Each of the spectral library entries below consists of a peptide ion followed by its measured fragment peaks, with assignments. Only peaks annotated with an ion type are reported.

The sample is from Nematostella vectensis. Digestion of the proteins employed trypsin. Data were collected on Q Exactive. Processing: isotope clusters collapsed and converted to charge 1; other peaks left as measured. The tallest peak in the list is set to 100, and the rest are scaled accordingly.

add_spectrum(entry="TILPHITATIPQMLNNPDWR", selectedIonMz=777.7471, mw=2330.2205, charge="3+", mz_values=[1270.598, 361.198, 801.362, 1043.624, 930.541, 1045.480, 226.118, 914.449, 573.278, 948.551, 1061.637, 1253.573, 687.320, 187.144, 675.417, 357.158, 847.504, 1173.544, 215.139, 235.119, 562.336, 829.494, 175.119, 198.123, 621.338, 470.246, 1156.513, 1286.735, 348.203, 784.336, 584.286, 520.288, 466.278, 227.175, 465.776, 199.181, 1033.638, 556.254, 228.134, 328.223, 758.457, 197.128, 449.249, 670.299, 522.310, 461.286], intensity_values=[100, 77, 52, 51, 51, 49, 47, 40, 31, 26, 24, 21, 20, 19, 18, 16, 15, 14, 12, 10, 9, 9, 7, 6, 6, 5, 5, 5, 4, 4, 4, 4, 3, 3, 3, 3, 3, 2, 2, 2, 2, 2, 2, 2, 1, 1], ann=["y10", "y2", "y6", "b10-H2O", "b9-H2O", "y8", "internal PQ", "y7", "y4", "b9", "b10", "y10-NH3", "y5", "a2", "b6", "internal PQM", "b8", "y9", "b2", "internal PH", "b5", "b8-H2O", "y1", "internal PQ-CO", "internal PHITAT", "internal IPQM", "y9-NH3", "b12", "internal LPH", "y6-NH3", "internal PQMLN", "internal PHITA", "b9-H2O++ M+1", "internal IL", "b9-H2O++", "internal IL-CO", "a10", "y4-NH3", "internal LN", "b3", "b7-H2O", "b2-H2O", "internal PHIT", "y5-NH3", "b10-H2O++", "internal ILPH"])
How sure: confident

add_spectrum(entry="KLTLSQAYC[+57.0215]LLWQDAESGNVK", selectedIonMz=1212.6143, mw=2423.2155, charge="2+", mz_values=[1133.525, 1291.713, 1682.783, 1519.719, 1246.616, 504.278, 1753.821, 704.354, 947.444, 819.385, 1204.105, 1968.907, 1203.625, 1359.694, 742.440, 905.510, 1178.634, 1720.854, 633.320, 1605.832, 1477.772, 1065.540, 456.318, 417.245, 1881.853, 930.417, 1920.931, 671.403, 543.347, 343.234, 360.226, 2081.981, 428.323, 216.097, 246.181, 242.186, 1139.553, 724.437, 653.394, 437.184, 929.419, 259.104, 215.139, 358.172, 187.144, 324.103], intensity_values=[100, 65, 64, 56, 54, 49, 49, 46, 43, 42, 37, 35, 31, 28, 27, 26, 25, 20, 20, 20, 16, 16, 14, 14, 12, 11, 11, 9, 6, 6, 5, 4, 4, 4, 4, 4, 4, 4, 4, 4, 3, 3, 3, 3, 3, 3], ann=["y10", "b11", "y14", "y13", "y11", "y5", "y15", "y7", "y9", "y8", "prec-NH3++", "y17", "prec-H2O++", "y12", "b7", "b8", "b10", "b14", "y6", "b13", "b12", "b9", "b4", "y4", "y16", "y9-NH3", "b16", "b6", "b5", "b3", "y3", "y18", "a4", "internal SQ", "y2", "b2", "b20++", "b7-H2O", "b6-H2O", "internal YC[+57.0215]L", "y9-H2O", "internal SGN", "internal LT", "internal SGNV", "internal LT-CO", "internal YC[+57.0215]"])
How sure: confident

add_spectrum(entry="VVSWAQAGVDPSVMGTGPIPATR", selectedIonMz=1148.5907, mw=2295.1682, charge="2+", mz_values=[1283.678, 1398.694, 1625.826, 444.262, 1554.803, 869.486, 1000.522, 274.119, 742.389, 711.414, 427.229, 1099.601, 1753.866, 258.124, 345.155, 199.144, 1186.604, 525.282, 175.119, 200.103, 386.184], intensity_values=[100, 51, 32, 26, 15, 12, 9, 5, 5, 4, 3, 3, 3, 3, 3, 3, 3, 3, 3, 3, 2], ann=["y13", "y14", "y17", "y4", "y16", "y9", "y10", "internal SW", "b7", "y7", "y4-NH3", "y11", "y18", "internal WA", "internal SWA", "b2", "y12", "b5-H2O", "y1", "internal AQ", "internal WAQ"])
How sure: confident

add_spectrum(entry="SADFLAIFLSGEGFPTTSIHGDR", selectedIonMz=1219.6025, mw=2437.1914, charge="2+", mz_values=[1720.833, 1460.673, 983.489, 605.293, 1187.580, 1373.647, 405.214, 587.281, 718.377, 865.444, 240.134, 346.176, 258.145, 484.225, 1904.975, 516.245, 1573.774, 347.167, 534.257, 421.171, 1316.621, 274.103, 175.119, 965.472, 1130.558, 447.224, 1833.892, 332.196, 376.184, 403.162, 393.176, 785.392, 506.260, 700.366, 185.128, 847.441, 263.104, 684.342, 261.159, 233.165, 245.129, 235.108, 445.282, 952.987, 577.296, 298.212, 917.457], intensity_values=[100, 99, 85, 55, 50, 48, 37, 31, 26, 23, 19, 19, 18, 18, 17, 17, 17, 16, 16, 15, 14, 14, 14, 12, 11, 9, 9, 8, 8, 7, 7, 7, 6, 6, 6, 6, 5, 4, 3, 3, 3, 3, 3, 3, 3, 3, 3], ann=["y16", "y14", "y9", "b6", "y11", "y13", "internal FLSG", "b6-H2O", "b7", "b8", "internal LSG-H2O", "internal FPT", "internal LSG", "y4", "y18", "b5-H2O", "y15", "y3", "b5", "b4", "y12", "b3", "y1", "y9-H2O", "y10", "internal ADFL", "y17", "internal FLA", "internal DFL", "b4-H2O", "a4", "y7", "a5", "b7-H2O", "internal LA", "b8-H2O", "internal DF", "y6", "internal FL", "internal FL-CO", "internal FP", "internal DF-CO", "internal FLAI", "y18++", "a6", "internal LAI", "y17++"])
How sure: confident